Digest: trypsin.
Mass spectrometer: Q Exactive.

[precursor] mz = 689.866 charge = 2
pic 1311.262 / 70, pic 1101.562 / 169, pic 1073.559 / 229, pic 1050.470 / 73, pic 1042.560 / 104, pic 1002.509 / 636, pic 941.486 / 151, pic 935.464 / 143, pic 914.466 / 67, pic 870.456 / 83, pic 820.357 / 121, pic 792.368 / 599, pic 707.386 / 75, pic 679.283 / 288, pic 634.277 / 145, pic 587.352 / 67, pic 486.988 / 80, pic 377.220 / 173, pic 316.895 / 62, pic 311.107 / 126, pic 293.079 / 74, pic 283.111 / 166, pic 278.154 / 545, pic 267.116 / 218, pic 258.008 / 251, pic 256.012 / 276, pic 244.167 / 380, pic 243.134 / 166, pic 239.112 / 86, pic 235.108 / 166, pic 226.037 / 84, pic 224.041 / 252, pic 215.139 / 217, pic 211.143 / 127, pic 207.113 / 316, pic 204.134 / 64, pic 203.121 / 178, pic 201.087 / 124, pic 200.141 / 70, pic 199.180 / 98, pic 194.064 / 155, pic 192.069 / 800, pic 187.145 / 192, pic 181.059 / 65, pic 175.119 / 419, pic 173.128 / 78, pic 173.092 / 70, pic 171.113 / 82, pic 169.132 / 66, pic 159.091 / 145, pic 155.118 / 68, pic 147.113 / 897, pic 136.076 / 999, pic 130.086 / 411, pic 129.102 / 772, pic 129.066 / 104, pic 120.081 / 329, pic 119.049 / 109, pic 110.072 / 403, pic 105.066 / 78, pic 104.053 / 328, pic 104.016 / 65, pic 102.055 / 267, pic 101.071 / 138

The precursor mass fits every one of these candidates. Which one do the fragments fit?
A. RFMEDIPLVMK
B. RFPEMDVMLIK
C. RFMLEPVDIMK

Chosen: A (RFMEDIPLVMK). Matching b and y ions: 8 for A, 1 for B and 3 for C.

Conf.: 98%
Fragment matches:
- immonium E, 102.055
- immonium M, 104.053
- immonium F, 120.081
- y_1-H2O, 129.102
- y_1-NH3, 130.086
- y_1, 147.113
- y_2, 278.154
- y_3, 377.220
- y_5, 587.352
- b_5, 679.283
- b_6, 792.368
- b_8, 1002.509
- b_9, 1101.562